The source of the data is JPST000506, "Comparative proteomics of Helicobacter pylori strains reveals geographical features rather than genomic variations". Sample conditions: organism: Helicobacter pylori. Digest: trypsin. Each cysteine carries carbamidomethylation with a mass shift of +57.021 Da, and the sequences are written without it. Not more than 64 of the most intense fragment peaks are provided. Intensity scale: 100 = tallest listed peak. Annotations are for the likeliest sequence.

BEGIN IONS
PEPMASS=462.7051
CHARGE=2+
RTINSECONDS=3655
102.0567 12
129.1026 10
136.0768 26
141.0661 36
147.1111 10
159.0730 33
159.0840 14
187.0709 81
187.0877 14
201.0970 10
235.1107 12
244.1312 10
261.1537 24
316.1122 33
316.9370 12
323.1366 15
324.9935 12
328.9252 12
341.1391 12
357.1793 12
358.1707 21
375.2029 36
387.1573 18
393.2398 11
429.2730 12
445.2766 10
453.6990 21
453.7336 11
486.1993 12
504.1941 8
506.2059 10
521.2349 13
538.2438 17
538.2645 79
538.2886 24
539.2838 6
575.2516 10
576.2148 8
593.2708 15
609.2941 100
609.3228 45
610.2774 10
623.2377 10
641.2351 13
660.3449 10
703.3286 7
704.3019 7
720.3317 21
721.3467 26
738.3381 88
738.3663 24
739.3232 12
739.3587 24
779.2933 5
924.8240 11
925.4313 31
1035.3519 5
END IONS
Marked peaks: y1 +K at 147.1111; y2 +N at 261.1537; y3 +N at 375.2029; y4 +Y at 538.2645; y5 +A at 609.2941; y6 +E at 738.3381; b2 +GE at 187.0709; b3 +E at 316.1122; b4 +A at 387.1573; y1-H2O at 129.1026; y2-NH3 at 244.1312; y3-NH3 at 358.1707; y4-NH3 at 521.2349; y6-H2O at 720.3317; p-H2O++ at 453.6990; imm. Y at 136.0768
Putative IDs: {"GEEAYNNK": 0.99}
Elemental formula: C38H57N11O16 | Calculated monoisotopic mass: 923.3985 Da | Precursor mass error: -3.1 ppm | Precursor neutral mass: 923.396 Da | Order taken from the database: G1-E2